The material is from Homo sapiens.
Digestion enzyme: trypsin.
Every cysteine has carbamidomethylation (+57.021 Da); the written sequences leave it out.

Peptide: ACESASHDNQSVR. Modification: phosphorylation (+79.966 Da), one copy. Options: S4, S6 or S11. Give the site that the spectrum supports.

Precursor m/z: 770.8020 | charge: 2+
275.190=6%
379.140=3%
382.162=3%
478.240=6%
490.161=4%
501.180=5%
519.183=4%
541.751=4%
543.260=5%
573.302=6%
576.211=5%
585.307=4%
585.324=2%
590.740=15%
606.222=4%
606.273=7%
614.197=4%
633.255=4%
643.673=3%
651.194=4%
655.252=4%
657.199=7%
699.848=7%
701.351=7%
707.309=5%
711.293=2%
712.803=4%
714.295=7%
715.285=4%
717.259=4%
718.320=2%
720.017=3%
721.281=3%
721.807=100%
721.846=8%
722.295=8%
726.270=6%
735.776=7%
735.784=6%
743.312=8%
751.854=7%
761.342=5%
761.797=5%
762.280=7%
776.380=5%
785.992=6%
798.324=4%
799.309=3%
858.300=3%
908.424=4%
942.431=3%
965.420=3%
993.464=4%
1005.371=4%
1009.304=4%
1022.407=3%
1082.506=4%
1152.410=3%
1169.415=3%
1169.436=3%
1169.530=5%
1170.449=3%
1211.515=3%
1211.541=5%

Fits S11, not S6: b6 at 606.222, y6 at 798.324 and b8 at 858.300. What is seen for b5 at 519.183, b6 at 606.222 and y6 at 798.324 fits S11 and does not fit S4. The site of modification is S11; the peptide is ACESASHDNQS[Phospho]VR.

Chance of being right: 99%
Interpreted peaks:
501.180 → b5-18
519.183 → b5
541.751 → y10-98^2
585.307 → y5-98
590.740 → y10^2
606.222 → b6
606.273 → y11-98^2
655.252 → y11^2
721.807 → precursor-98^2
726.270 → y12-18^2
761.797 → precursor-18^2
762.280 → precursor-17^2
798.324 → y6
858.300 → b8
1005.371 → y8-17
1022.407 → y8
1082.506 → y10-98
1169.436 → b11-98
1170.449 → b11-98 13C
1211.541 → y11-98